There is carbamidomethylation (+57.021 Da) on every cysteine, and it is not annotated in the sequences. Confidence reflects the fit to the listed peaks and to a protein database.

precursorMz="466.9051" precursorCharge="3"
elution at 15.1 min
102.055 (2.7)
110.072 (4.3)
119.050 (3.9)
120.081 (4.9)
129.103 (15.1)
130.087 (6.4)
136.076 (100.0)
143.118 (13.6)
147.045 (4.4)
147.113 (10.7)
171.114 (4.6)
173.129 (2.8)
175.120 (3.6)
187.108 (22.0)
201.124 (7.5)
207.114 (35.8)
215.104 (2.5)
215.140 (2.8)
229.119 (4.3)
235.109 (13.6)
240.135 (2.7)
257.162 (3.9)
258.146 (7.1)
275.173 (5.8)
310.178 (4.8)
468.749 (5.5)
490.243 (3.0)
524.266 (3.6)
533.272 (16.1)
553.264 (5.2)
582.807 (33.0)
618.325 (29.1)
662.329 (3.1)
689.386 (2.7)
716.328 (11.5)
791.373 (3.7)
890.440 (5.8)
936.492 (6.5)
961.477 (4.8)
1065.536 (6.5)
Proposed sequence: YAVENYRVEQK (prob. 99%)
Modified residues: none | Molecular formula: C62H95N17O20 | Calculated mass: 1397.6939 Da | Stretches of unproven order: N5-E9
Matched peaks: Imm-E at 102.055, y1-H2O at 129.103, y1-NH3 at 130.087, Imm-Y at 136.076, internal AV-CO at 143.118, y1 at 147.113, internal AV at 171.114, internal VE-CO at 201.124, a2 at 207.114, internal VE at 229.119, b2 at 235.109, y2-H2O at 257.162, y2-NH3 at 258.146, y2 at 275.173, y7++ at 468.749, y8-H2O++ at 524.266, y8++ at 533.272, y9++ at 582.807, y10++ at 618.325, y7 at 936.492, y8 at 1065.536

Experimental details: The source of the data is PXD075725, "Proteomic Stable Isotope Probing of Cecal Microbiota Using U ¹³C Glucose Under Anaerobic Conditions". Experimental condition: organism: mouse cecal microbiota; treatment: 100% U-13C glucose labelling; medium: deoxygenated M9 medium with 0.3 g/L sodium thioglycolate; setting: anaerobic incubation. Digestion was done with trypsin. Acquisition: HCD on Orbitrap Fusion Lumos.